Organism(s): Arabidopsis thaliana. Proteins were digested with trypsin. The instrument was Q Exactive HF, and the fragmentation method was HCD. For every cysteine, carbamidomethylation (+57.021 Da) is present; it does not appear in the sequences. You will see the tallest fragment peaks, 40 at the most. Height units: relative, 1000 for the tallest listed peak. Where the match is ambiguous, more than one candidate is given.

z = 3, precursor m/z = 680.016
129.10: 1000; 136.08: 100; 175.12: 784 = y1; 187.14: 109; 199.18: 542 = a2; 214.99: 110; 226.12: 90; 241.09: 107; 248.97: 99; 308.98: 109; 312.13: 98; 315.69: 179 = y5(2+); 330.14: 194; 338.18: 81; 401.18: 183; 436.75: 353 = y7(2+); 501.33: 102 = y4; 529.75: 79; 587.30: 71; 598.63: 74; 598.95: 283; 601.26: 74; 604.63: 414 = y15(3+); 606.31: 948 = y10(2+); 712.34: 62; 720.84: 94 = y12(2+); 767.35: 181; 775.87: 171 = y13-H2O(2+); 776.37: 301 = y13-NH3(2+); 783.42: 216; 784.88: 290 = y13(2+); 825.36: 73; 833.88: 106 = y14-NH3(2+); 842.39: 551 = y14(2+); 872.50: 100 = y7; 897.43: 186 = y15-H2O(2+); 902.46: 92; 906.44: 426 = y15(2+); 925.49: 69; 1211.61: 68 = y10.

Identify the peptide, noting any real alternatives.
* LIKDQNDHSDLEEGIRR: 0.99